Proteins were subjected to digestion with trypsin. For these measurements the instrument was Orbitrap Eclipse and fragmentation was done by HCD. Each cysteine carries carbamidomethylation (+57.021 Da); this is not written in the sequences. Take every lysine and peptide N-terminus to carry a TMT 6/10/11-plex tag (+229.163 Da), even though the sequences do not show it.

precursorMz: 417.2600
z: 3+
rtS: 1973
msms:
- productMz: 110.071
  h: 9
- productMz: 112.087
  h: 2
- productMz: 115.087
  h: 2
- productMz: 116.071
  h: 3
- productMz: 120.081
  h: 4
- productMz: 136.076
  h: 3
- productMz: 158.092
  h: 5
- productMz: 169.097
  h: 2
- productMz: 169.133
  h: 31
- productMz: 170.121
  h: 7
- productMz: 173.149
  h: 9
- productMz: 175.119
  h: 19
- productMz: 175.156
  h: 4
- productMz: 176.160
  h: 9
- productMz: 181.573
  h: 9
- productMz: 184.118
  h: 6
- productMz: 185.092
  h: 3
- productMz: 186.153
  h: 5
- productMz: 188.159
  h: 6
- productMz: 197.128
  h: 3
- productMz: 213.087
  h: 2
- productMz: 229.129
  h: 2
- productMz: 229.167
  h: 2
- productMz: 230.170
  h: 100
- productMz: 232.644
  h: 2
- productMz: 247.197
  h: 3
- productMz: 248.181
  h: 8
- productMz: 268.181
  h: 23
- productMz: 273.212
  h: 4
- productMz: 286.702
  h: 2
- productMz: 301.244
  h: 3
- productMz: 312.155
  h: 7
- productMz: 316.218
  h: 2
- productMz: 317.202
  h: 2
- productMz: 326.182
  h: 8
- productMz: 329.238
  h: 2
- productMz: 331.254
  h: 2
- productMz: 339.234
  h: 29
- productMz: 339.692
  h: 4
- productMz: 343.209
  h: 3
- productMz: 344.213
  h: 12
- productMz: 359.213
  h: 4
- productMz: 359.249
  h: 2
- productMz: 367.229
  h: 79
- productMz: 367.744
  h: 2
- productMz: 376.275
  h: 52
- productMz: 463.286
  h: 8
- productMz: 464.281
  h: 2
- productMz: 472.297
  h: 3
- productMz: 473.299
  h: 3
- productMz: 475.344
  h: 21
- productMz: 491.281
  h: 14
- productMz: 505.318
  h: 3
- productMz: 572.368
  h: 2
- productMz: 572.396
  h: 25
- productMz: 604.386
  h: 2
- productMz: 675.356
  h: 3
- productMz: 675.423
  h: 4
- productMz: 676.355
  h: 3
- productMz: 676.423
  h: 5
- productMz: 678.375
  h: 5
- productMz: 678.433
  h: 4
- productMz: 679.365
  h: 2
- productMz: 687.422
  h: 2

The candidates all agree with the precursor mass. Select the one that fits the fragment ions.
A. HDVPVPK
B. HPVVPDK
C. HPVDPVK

C
Count the b and y ions that match: 7 for A, 7 for B and 12 for C.

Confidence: near certain
Fragment matches: 110.071: H immonium; 169.133: PV-CO internal; 184.118: b1++; 185.092: DP-CO internal; 197.128: PV internal; 213.087: DP internal; 230.170: whole tag; 232.644: b2++; 286.702: y3++; 312.155: PVD internal; 339.234: a1+; 339.692: b4++; 344.213: y4++; 359.249: y1-NH3+; 367.229: b1+; 376.275: y1+; 464.281: b2+; 475.344: y2+; 572.396: y3+; 678.375: b4+; 687.422: y4+